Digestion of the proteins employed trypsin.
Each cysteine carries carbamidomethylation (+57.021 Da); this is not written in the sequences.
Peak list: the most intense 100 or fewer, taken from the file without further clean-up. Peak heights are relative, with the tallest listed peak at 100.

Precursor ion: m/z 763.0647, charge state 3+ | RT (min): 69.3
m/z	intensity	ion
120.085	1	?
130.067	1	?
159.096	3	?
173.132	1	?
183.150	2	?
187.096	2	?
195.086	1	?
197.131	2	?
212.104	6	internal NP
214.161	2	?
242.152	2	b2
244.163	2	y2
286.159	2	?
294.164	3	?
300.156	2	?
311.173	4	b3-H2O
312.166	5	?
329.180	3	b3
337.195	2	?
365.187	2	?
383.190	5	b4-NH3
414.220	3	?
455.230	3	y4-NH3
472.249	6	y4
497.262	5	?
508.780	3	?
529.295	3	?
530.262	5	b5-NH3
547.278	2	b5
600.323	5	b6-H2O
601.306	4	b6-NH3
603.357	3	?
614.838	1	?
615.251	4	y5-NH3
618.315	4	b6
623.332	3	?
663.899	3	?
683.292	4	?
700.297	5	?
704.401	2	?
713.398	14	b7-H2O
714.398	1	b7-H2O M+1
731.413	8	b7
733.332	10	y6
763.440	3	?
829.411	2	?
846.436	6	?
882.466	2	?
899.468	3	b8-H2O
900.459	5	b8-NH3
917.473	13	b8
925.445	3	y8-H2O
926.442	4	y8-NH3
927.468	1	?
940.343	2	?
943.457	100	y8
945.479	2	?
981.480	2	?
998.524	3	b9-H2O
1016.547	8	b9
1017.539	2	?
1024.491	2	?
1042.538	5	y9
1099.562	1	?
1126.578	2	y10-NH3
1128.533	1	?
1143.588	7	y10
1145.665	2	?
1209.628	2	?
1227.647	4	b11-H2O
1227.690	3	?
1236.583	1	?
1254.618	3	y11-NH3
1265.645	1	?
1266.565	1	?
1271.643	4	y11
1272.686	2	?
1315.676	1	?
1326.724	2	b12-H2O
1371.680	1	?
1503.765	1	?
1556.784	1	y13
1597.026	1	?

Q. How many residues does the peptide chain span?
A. Length: 20 residues.

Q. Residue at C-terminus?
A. Lysine, symbol K.

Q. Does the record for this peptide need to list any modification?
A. No, nothing to report.

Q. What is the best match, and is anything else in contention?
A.
- QLSAFAIWVQTVPLTCNNPK (confidence 99%)

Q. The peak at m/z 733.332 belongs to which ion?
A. The ion y6 accounts for m/z 733.332: the last 6 residues (TCNNPK), charge 1+.